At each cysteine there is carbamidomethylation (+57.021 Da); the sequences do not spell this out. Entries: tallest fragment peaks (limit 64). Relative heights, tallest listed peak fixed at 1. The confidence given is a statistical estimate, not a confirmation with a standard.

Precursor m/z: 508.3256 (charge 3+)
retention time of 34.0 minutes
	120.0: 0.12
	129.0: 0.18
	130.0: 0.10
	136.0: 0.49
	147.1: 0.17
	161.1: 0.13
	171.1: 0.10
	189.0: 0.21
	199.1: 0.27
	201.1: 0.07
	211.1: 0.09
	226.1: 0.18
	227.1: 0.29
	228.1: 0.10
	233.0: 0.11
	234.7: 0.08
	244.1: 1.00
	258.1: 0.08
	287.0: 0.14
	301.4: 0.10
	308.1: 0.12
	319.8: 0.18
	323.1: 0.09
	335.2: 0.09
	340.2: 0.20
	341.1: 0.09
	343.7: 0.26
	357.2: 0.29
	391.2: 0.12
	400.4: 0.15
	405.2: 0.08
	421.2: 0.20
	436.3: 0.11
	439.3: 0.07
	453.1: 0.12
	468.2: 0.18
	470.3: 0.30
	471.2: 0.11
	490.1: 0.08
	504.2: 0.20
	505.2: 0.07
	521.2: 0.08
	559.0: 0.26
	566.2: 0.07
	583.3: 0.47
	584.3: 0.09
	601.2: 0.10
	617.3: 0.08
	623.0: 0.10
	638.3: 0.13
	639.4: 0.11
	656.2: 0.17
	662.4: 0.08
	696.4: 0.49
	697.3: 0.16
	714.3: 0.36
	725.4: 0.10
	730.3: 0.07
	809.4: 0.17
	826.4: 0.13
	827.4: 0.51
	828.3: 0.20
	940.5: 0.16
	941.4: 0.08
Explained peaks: 147.1 (y1) | 244.1 (y2) | 357.2 (y3) | 470.3 (y4) | 583.3 (y5) | 696.4 (y6) | 559.0 (y10^2+) | 623.0 (y11^2+) | 504.2 (b4) | 601.2 (b5) | 301.4 (b5^2+) | 714.3 (b6) | 827.4 (b7) | 940.5 (b8) | 129.0 (y1-H2O) | 566.2 (y5-NH3) | 809.4 (b7-H2O or y7) | 136.0 (Y immonium) | 471.2 (y4 iso1) | 505.2 (b4 iso1) | 584.3 (y5 iso1) | 697.3 (y6 iso1) | 828.3 (b7 iso1) | 941.4 (b8 iso1)
Suggested sequence: YDKPPLLLLLLPK (0.99)
Mods: none | Theoretical neutral mass: 1521.9534 Da | Precursor mass error: +1.0 ppm | Intensity explained: 54% | Bond coverage: 11 of 12 | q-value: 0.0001 | Taxon: Drosophila melanogaster | Observed mass: 1521.955 Da | Stretches of unproven order: Y1-D2

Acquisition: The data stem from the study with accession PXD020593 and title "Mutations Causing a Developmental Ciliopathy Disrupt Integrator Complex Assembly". The study covers Drosophila melanogaster and Homo sapiens. The sample was digested using trypsin. The measurements were made on Orbitrap Fusion. Fragments were measured at unit resolution, so match them within 0.5 m/z.